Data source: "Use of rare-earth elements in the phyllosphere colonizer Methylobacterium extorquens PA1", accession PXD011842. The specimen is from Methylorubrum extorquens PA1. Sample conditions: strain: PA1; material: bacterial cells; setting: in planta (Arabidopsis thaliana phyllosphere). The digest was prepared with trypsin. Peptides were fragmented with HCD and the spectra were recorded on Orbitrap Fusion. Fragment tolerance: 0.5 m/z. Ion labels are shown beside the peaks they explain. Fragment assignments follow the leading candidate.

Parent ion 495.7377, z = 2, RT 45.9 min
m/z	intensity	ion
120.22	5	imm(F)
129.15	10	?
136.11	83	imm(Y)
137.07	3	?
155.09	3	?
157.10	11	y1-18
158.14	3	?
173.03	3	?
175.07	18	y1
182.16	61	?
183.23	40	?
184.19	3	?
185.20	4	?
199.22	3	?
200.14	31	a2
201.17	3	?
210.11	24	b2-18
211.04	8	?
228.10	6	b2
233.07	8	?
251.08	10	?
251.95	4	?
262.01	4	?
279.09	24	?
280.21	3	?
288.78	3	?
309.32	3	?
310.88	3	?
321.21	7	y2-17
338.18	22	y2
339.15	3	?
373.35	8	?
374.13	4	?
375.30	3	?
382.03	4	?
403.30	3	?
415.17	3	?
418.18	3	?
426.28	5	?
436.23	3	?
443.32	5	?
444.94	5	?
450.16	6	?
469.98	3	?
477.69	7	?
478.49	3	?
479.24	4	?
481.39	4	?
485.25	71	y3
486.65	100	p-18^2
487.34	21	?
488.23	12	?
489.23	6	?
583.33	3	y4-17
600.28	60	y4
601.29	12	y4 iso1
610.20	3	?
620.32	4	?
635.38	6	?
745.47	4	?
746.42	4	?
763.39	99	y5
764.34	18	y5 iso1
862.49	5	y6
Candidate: QVYDFYR (99%)
Mass error: +0.2 ppm | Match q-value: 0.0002 | Measured neutral mass: 989.461 Da